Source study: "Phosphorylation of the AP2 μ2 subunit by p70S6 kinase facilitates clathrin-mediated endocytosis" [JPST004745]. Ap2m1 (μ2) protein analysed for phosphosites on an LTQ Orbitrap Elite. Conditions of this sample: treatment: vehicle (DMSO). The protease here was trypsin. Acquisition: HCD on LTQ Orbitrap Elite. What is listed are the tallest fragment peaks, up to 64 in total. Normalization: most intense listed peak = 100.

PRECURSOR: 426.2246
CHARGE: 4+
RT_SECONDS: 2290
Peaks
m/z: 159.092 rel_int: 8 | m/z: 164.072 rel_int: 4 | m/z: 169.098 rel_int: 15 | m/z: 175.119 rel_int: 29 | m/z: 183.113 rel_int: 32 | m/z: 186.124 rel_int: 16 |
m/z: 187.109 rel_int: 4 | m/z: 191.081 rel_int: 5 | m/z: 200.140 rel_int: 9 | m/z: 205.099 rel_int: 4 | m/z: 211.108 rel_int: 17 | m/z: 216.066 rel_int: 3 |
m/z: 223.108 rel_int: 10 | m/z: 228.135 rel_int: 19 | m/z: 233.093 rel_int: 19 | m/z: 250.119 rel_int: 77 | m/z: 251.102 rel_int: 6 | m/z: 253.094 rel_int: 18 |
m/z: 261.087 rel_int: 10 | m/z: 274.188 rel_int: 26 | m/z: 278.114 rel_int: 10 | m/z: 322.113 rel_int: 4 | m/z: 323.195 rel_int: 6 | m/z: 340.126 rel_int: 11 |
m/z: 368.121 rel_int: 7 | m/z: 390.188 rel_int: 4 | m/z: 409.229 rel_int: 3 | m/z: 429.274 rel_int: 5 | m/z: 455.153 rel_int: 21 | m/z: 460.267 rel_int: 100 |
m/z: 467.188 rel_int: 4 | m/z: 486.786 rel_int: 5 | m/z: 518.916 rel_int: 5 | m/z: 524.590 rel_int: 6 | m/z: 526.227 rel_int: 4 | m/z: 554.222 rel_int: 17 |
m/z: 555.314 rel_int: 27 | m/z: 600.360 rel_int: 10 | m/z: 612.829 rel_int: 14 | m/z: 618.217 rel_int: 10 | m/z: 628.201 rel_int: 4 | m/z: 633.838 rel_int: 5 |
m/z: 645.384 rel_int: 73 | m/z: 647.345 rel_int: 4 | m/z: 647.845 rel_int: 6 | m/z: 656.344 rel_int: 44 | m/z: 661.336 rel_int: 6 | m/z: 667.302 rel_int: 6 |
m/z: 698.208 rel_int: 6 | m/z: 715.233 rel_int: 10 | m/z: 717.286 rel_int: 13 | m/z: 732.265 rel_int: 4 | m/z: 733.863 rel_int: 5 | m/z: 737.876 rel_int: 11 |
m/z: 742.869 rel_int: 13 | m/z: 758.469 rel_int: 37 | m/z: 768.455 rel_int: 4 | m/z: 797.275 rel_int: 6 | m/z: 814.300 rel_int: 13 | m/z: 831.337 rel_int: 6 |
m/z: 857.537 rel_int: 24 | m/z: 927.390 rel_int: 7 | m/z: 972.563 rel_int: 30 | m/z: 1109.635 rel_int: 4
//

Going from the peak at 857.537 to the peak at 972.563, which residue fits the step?
Gap: 115.026 | Match: aspartate (D) | Residue mass: 115.027

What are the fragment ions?
y1 = 175.119, y2 = 274.188, y3 = 460.267, y4 = 645.384, y4(2+) = 323.195, y5 = 758.469, y6 = 857.537, y6(2+) = 429.274, y7 = 972.563, y7(2+) = 486.786, y8(2+) = 555.314, y9(2+) = 612.829, y10(2+) = 656.344, y11(2+) = 737.876, b2 = 228.135, y10-H2O(2+) = 647.345, b2-NH3 = 211.108, b8-NH3 = 927.390, a2 = 200.140, YS-CO internal = 223.108, YS-H2O internal = 233.093, NY-CO internal = 250.119, YS internal = 251.102, DH internal = 253.094, NY internal = 278.114, SDH-H2O internal = 322.113, SDH internal = 340.126, DHD internal = 368.121, SDHD internal = 455.153, DHDV internal = 467.188, immonium W = 159.092, y10-H2O(2+)+i = 647.845

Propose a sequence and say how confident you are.
  LNYSDHDVIK[Carbamidomethyl]WVR: fairly high

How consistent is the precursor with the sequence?
The m/z should be 426.2231 in theory, so the error is +3.4 ppm.

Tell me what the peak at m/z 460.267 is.
The peak at m/z 460.267 is assigned to y3, which represents the last 3 residues (WVR), charge 1+.

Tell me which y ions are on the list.
y1, y2, y3, y4, y5, y6, y7, y8, y9, y10 and y11.